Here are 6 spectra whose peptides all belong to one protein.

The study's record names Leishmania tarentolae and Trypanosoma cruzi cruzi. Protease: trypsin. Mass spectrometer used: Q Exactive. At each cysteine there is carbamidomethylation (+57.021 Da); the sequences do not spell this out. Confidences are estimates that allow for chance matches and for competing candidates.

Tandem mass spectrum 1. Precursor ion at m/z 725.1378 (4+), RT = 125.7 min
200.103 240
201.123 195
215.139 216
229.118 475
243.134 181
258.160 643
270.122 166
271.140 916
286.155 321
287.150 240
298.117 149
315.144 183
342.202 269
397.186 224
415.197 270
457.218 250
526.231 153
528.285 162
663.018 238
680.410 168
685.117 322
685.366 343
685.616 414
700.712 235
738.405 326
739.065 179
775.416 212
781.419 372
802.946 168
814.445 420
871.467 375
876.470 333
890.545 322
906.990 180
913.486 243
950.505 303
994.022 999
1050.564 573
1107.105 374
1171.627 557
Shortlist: {"AAQWVELLSSAHQTREEAPLTYLRK": "99%"}
Interpreted peaks: internal AQ 200.103, internal LS 201.123, internal LT 215.139, internal VE 229.118, internal EL 243.134, internal WV-CO 258.160, b3 271.140, internal WV 286.155, internal QW-CO 287.150, internal QW 315.144, internal VEL 342.202, internal WVE-H2O 397.186, internal WVE 415.197, b4 457.218, internal WVEL 528.285, y17 3+ 663.018, y5 680.410, y18 3+ 700.712, y19 3+ 738.405, y20 3+ 781.419, y13 2+ 802.946, y21 3+ 814.445, y14 2+ 871.467, y22 3+ 876.470, y7 890.545, y15 2+ 906.990, y16 2+ 950.505, y17 2+ 994.022, y18 2+ 1050.564, y19 2+ 1107.105, y20 2+ 1171.627

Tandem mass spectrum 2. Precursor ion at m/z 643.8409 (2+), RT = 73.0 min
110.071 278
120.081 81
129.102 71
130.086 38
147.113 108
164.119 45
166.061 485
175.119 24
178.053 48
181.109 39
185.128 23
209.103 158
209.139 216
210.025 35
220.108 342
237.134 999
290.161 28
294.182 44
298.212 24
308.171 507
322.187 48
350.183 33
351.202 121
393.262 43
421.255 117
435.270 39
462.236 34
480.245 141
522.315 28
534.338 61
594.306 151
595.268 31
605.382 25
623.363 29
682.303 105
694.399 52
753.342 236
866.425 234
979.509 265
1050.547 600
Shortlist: {"VHALLASDEGFK": "99%"}
Interpreted peaks: H immonium 110.071, F immonium 120.081, y1-H2O 129.102, y1-NH3 130.086, y1 147.113, internal HA-CO 181.109, internal AL 185.128, internal HA 209.103, a2 209.139, b2 237.134, b3-H2O 290.161, y2 294.182, internal ALL 298.212, b3 308.171, internal HAL 322.187, y3 351.202, a4 393.262, b4 421.255, internal HALL 435.270, y4-H2O 462.236, y4 480.245, b5 534.338, y11 2+ 594.306, y5 595.268, b6 605.382, y6 682.303, y7 753.342, y8 866.425, y9 979.509, y10 1050.547

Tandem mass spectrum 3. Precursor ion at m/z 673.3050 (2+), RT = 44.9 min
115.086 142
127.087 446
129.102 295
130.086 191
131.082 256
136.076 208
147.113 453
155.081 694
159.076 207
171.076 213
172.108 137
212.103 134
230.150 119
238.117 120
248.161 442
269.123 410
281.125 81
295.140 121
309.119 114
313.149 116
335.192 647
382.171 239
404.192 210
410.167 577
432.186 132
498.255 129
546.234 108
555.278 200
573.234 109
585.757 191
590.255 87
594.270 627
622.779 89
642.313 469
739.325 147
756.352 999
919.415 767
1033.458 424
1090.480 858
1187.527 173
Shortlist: {"TGPGNYNSGYSTK": "99%"}
Interpreted peaks: internal GP-CO 127.087, y1-H2O 129.102, y1-NH3 130.086, a2 131.082, Y immonium 136.076, y1 147.113, internal GP 155.081, b2 159.076, internal GPG 212.103, y2-H2O 230.150, b3-H2O 238.117, y2 248.161, internal PGN 269.123, b4-H2O 295.140, b4 313.149, y3 335.192, b5-NH3 410.167, internal PGNY 432.186, y4 498.255, internal PGNYN 546.234, y5 555.278, b6-NH3 573.234, y11-NH3 2+ 585.757, b6 590.255, y11 2+ 594.270, y12 2+ 622.779, y6 642.313, y7-NH3 739.325, y7 756.352, y8 919.415, y9 1033.458, y10 1090.480, y11 1187.527

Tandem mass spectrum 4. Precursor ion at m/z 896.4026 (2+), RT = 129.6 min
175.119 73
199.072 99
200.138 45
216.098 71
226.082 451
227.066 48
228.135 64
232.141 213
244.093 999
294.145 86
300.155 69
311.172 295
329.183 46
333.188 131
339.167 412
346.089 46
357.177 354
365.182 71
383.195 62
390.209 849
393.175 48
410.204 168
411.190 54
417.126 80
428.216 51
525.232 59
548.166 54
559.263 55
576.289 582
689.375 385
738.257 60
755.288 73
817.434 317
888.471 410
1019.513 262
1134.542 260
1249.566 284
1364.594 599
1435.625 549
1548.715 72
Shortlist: {"ENLADDDMAQLWGTGR": "99%"}
Interpreted peaks: y1 175.119, internal NL-CO 200.138, a2 216.098, b2-H2O 226.082, b2-NH3 227.066, internal NL 228.135, y2 232.141, b2 244.093, internal LAD 300.155, a3 329.183, y3 333.188, b3-H2O 339.167, internal DDD 346.089, b3 357.177, y4 390.209, b4-H2O 410.204, b4-NH3 411.190, internal ADDD 417.126, b4 428.216, b5-H2O 525.232, y5-NH3 559.263, y5 576.289, y6 689.375, b7-H2O 755.288, y7 817.434, y8 888.471, y9 1019.513, y10 1134.542, y11 1249.566, y12 1364.594, y13 1435.625, y14 1548.715

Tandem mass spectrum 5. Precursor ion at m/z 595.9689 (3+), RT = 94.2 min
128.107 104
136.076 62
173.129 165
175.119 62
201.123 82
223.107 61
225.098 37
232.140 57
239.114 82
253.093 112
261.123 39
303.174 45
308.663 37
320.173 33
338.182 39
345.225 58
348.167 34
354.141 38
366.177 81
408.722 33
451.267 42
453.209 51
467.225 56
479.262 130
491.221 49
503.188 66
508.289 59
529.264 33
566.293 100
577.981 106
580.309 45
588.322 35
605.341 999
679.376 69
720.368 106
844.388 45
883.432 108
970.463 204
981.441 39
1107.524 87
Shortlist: {"VTHDLIHSYDPYIGR": "99%"}
Interpreted peaks: Y immonium 136.076, a2 173.129, y1 175.119, b2 201.123, internal HS 225.098, y2 232.140, internal TH 239.114, internal HD 253.093, internal PY 261.123, y5 2+ 303.174, b3-H2O 320.173, b3 338.182, y3 345.225, internal THD 354.141, internal HDL 366.177, b7 2+ 408.722, internal LIHS 451.267, b4 453.209, internal THDL 467.225, internal HDLI 479.262, internal HSYD 503.188, y4 508.289, y13 3+ 529.264, b5 566.293, y5 605.341, b6 679.376, y6 720.368, y7 883.432, y8 970.463, y9 1107.524

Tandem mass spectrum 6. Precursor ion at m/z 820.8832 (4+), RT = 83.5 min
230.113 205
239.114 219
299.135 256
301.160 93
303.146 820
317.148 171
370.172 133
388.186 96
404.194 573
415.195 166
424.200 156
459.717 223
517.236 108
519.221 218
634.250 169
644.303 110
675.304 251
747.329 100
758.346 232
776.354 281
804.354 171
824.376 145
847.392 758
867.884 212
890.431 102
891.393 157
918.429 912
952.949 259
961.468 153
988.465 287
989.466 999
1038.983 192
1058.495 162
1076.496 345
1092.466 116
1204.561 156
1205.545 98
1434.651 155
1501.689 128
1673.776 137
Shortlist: {"SGRSESATAAASQTAGISGRPSSAGGSSGLDDTHF": "99%"}
Interpreted peaks: internal QT 230.113, internal TH 239.114, internal SQT-H2O 299.135, b3 301.160, y2 303.146, internal SQT 317.148, internal ASQT 388.186, y3 404.194, b9-H2O 2+ 415.195, b9 2+ 424.200, b10 2+ 459.717, b5 517.236, y4 519.221, y5 634.250, b14-H2O 2+ 644.303, b7 675.304, y6 747.329, b8-H2O 758.346, b8 776.354, y7 804.354, y17 2+ 824.376, b9 847.392, y18 2+ 867.884, a10 890.431, y8 891.393, b10 918.429, y20 2+ 952.949, a11 961.468, y21 2+ 988.465, b11 989.466, y22 2+ 1038.983, b12-H2O 1058.495, b12 1076.496, y11 1092.466, b13 1204.561, b19-NH3 1673.776

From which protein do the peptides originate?
Uncharacterized protein (LtaPh_1507700, A0A640KDV4, Leishmania tarentolae).

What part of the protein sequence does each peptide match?
ENLADDDMAQLWGTGR (40-55), TGPGNYNSGYSTK (58-70), VTHDLIHSYDPYIGR (117-131), AAQWVELLSSAHQTREEAPLTYLRK (472-496), VHALLASDEGFK (517-528), SGRSESATAAASQTAGISGRPSSAGGSSGLDDTHF (621-655).

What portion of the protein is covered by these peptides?
In residues: 116 of 655, or 18%.